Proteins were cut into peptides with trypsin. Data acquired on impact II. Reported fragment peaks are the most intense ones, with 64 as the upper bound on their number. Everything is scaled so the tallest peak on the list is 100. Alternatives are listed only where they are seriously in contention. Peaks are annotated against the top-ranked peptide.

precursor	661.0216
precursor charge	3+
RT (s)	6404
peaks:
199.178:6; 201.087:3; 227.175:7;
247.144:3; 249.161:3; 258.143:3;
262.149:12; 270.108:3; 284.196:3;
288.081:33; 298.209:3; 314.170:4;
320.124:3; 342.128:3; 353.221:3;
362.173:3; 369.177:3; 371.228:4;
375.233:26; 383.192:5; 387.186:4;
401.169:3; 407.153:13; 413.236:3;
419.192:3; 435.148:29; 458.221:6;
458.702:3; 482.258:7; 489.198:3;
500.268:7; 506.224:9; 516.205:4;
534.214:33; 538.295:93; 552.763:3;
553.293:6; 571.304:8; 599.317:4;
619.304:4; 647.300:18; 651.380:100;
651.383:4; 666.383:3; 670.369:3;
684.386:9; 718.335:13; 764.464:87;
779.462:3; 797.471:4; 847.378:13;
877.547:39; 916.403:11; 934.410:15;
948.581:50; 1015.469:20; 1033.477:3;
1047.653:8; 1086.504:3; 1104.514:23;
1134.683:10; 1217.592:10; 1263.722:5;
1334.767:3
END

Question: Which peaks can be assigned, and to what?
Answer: y4 at 538.295; y6 at 764.464; y8 at 948.581; y7 at 877.547; b3 at 288.081; b5 at 534.214; b4 at 435.148; y3 at 375.233; b11 at 1104.514; b10-H2O at 1015.469; b6 at 647.300; b9 at 934.410; b7 at 718.335; a4 at 407.153; b8 at 847.378; y2 at 262.149; b9-H2O at 916.403; y10 at 1134.683; b12 at 1217.592; a5 at 506.224; y9 at 1047.653; int IL at 227.175; int IL-CO at 199.178; y11 at 1263.722; b5-H2O at 516.205; int LAE at 314.170; int SVAI at 371.228; a6 at 619.304; y5 at 651.383; int AESV at 387.186; b10 at 1033.477; int GDFV at 419.192; int AE at 201.087; int SVA at 258.143; int AIL at 298.209; int GDF at 320.124; int FV at 247.144; b11-H2O at 1086.504; y12 at 1334.767; int VLAE at 413.236; int VLA at 284.196

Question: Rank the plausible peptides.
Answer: DGDFVLAESVAILLYLSR
Chance of being right: 99%
Alternative assignments: none found

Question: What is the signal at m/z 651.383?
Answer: At m/z 651.383 the ion is y5, which denotes the last 5 residues (LYLSR), charge 1+.

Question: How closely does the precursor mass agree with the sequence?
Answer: Against the calculated m/z of 661.0262, the error is -7.0 ppm.

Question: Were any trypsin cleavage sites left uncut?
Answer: There are none.